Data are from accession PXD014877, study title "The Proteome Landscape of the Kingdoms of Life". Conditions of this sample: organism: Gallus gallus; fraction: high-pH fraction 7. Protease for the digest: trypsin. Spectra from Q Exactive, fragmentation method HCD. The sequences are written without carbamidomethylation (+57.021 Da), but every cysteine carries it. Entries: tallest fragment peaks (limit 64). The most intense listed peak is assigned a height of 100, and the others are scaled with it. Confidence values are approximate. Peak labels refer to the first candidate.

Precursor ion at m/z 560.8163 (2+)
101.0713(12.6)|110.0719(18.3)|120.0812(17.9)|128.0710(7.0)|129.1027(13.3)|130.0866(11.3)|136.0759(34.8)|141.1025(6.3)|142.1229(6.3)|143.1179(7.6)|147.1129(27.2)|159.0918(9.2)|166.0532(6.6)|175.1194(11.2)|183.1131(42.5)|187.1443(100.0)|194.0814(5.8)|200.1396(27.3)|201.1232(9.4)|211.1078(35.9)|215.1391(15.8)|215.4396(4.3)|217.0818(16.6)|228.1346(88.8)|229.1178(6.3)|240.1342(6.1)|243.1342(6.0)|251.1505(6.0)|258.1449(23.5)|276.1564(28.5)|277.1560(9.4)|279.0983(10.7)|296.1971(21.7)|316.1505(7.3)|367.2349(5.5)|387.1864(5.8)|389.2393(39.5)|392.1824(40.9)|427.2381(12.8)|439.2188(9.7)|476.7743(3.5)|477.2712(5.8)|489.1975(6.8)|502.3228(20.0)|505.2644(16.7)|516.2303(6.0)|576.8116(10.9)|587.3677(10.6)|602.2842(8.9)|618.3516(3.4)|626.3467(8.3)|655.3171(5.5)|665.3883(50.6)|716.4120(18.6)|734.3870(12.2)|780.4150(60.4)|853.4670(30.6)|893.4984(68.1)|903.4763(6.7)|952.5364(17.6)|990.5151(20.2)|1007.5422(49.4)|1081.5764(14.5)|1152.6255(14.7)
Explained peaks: y1 = 147.11 | y2 = 276.16 | y3 = 389.24 | y4 = 502.32 | y5 = 665.39 | y6 = 780.42 | y7 = 893.50 | y8 = 1007.54 | b2 = 228.13 | y1-H2O = 129.10 | y1-NH3 = 130.09 | y2-H2O = 258.14 | y8-NH3 = 990.52 | b2-NH3 = 211.11 | b4-NH3 = 439.22 | b5-NH3 = 602.28 | a2 = 200.14 | int(LD-CO) = 201.12 | int(LE-CO) = 215.14 | int(LD) = 229.12 | int(LE) = 243.13 | int(YL) = 277.16 | int(DY) = 279.10 | int(LDY) = 392.18 | int(LDYL) = 505.26 | imm(Y) = 136.08
Peptide matches:
* LNLDYLLEK (confidence 99%)
Modified residues: none
Calculated mass: 1119.6176 Da
Error: +0.4 ppm
Matched intensity: 59%
Bond coverage: 8 of 8
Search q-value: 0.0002
Observed mass: 1119.618 Da
Residues whose order the peaks leave open: none